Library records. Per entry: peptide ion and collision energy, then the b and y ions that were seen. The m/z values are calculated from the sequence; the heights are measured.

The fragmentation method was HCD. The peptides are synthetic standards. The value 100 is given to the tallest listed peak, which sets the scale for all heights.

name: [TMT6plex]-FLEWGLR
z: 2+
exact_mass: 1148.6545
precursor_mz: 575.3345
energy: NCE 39
M/Z|Height|ion
175.119|99.0|y1
288.203|5.0|y2
345.224|9.0|y3
377.239|45.0|b1
490.323|34.0|b2
531.304|83.0|y4
619.365|100.0|b3
660.346|13.0|y5
773.430|27.0|y6
805.445|22.0|b4
862.466|76.0|b5

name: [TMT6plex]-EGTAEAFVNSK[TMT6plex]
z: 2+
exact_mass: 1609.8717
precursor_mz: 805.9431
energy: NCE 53
M/Z|Height|ion
359.213|80.0|b1
376.276|24.0|y1
416.234|50.0|b2
463.308|16.0|y2
517.282|85.0|b3
577.351|9.0|y3
588.319|70.0|b4
676.419|5.0|y4
717.362|100.0|b5
788.399|33.0|b6
935.467|5.0|b7

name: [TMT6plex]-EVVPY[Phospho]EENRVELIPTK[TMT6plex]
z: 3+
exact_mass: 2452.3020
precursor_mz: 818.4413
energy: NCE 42
M/Z|Height|ion
287.692|4.0|y3++
359.213|91.0|b1
376.276|46.0|y1
458.281|93.0|b2
477.323|13.0|y2
557.350|85.0|b3
574.376|100.0|y3
592.882|3.0|y8++
649.903|13.0|y9++
654.402|1.0|b4
687.460|10.0|y4
713.334|5.0|b9++
714.425|3.0|y10++
778.946|1.0|y11++
800.544|5.0|y5
827.390|5.0|b11++
883.932|2.0|b12++
897.432|3.0|b5
929.587|4.0|y6
948.987|6.0|y13++
998.521|2.0|y14++
1026.475|3.0|b6
1028.655|2.0|y7
1155.517|2.0|b7
1269.560|1.0|b8

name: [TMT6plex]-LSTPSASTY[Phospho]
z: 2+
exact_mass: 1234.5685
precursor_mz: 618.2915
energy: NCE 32
M/Z|Height|ion
262.048|18.0|y1
343.254|9.0|b1
363.095|100.0|y2
430.286|8.0|b2
450.127|36.0|y3
521.164|4.0|y4
531.334|50.0|b3
705.249|4.0|y6
715.419|40.0|b5
786.456|87.0|b6
873.488|41.0|b7

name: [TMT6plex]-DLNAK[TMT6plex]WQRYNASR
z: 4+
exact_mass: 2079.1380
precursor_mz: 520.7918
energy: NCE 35
M/Z|Height|ion
175.119|25.0|y1
262.151|4.0|y2
333.188|7.0|y3
345.197|20.0|b1
383.701|2.0|y6++
447.231|14.0|y4
447.731|4.0|y7++
458.281|11.0|b2
479.935|3.0|y9+++
490.958|14.0|b8+++
500.813|100.0|b5++
503.614|6.0|y10+++
540.770|7.0|y8++
541.629|5.0|y11+++
572.324|20.0|b3
579.323|45.0|y12+++
583.326|19.0|b10+++
593.853|23.0|b6++
607.005|12.0|b11+++
610.294|27.0|y5
636.016|48.0|b12+++
643.361|48.0|b4
657.882|9.0|b7++

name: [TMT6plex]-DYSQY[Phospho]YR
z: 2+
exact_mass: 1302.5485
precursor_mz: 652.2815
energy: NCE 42
M/Z|Height|ion
175.119|100.0|y1
338.182|19.0|y2
345.197|93.0|b1
508.260|42.0|b2
581.212|10.0|y3
595.292|51.0|b3
709.271|7.0|y4
723.351|75.0|b4
796.303|21.0|y5
959.366|59.0|y6
966.381|16.0|b5
1129.444|13.0|b6

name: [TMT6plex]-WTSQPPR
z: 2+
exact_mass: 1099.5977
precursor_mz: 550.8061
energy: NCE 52
M/Z|Height|ion
175.119|100.0|y1
272.172|23.4|y2
369.224|78.7|y3
416.250|66.0|b1
517.297|68.1|b2
584.315|19.2|y5
604.329|51.1|b3
685.363|19.2|y6
732.388|14.9|b4